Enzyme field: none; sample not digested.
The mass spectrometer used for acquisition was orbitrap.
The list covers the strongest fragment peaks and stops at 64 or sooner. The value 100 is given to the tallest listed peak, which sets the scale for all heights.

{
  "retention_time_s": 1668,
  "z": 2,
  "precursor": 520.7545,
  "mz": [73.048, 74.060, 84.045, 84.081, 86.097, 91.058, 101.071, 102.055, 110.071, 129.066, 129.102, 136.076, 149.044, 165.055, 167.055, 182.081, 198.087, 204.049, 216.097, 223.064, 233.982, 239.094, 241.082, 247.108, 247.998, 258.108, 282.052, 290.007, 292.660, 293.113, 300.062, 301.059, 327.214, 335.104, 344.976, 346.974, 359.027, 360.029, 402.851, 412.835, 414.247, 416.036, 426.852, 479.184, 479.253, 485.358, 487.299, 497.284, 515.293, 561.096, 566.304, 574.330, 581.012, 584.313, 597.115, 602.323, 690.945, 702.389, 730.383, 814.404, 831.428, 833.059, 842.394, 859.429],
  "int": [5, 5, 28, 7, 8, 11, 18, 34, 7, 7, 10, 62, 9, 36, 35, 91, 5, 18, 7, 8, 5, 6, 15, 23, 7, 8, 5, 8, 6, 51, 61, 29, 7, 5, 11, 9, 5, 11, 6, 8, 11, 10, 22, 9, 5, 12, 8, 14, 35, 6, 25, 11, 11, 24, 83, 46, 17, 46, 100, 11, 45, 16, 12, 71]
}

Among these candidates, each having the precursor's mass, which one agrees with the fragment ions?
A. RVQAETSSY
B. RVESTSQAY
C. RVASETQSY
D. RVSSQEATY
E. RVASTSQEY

Option E.

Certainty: 0.99
Peak assignments: 730.383 b7 | 182.081 y1 | 859.429 b8 | 136.076 imm(Y) | 293.113 y2-H2O | 702.389 a7 | 602.323 b6 | 831.428 a8 | 515.293 b5 | 102.055 imm(E) | 84.045 imm(E-H2O) | 584.313 b6-H2O | 101.071 imm(Q) | 497.284 b5-H2O | 842.394 b8-NH3 | 414.247 b4 | 574.330 a6 | 487.299 a5 | 327.214 b3 | 292.660 b6-H2O++ | 74.060 imm(T)